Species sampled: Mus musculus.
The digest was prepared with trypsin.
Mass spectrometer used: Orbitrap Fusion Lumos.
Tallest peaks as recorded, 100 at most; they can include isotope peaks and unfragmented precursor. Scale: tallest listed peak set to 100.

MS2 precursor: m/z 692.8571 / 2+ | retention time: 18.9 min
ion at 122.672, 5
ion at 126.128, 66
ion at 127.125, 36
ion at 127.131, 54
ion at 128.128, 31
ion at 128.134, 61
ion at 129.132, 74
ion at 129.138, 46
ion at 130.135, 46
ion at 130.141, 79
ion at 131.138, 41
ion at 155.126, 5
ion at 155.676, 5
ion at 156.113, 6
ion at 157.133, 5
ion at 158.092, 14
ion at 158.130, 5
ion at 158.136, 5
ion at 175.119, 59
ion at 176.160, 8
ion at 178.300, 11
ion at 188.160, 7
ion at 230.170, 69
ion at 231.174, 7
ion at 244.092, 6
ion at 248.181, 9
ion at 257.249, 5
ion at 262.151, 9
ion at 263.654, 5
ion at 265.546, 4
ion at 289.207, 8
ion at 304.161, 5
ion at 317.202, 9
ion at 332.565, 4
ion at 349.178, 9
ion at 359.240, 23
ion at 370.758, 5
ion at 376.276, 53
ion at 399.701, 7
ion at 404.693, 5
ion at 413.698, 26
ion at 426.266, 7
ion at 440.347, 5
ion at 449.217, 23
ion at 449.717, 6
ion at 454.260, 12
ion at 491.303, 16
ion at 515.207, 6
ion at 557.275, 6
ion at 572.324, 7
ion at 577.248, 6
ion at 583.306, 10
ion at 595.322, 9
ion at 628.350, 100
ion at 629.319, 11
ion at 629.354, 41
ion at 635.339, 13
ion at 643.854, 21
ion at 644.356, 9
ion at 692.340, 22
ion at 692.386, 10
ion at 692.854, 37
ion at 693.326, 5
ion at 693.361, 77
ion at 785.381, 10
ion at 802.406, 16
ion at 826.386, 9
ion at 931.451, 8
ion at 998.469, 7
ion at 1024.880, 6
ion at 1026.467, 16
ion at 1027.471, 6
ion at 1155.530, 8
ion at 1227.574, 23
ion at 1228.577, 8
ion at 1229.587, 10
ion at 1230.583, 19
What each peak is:
175.119,y1+ +R
359.240,y3+ +AL
802.406,y7+
931.451,y8+ +E
317.202,b1+ +[TMT6plex]-S
454.260,b2+ +H
583.306,b3+ +E
826.386,b5+ +NE
413.698,b5++
449.217,b6++ +A
1026.467,b7+ +E
158.092,y1-NH3+
785.381,y7-NH3+
404.693,b5-H2O++
289.207,a1+
426.266,a2+
998.469,a7+
692.854,prec++
230.170,whole tag
126.128,reporter
127.125,reporter
127.131,reporter
128.128,reporter
128.134,reporter
129.132,reporter
129.138,reporter
130.135,reporter
130.141,reporter
131.138,reporter
231.174,whole tag 13C
449.717,b6++ 13C
1027.471,b7+ 13C
Best candidate: [TMT6plex]-SHENEAEALR - 0.99
Formula: C54[13C]4H94N17[15N]O21 | Precursor error: +3.7 ppm | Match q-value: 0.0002 | Taxon: Mus musculus | Precursor neutral mass: 1383.700 Da | Order taken from the database: N4-E5, A8-L9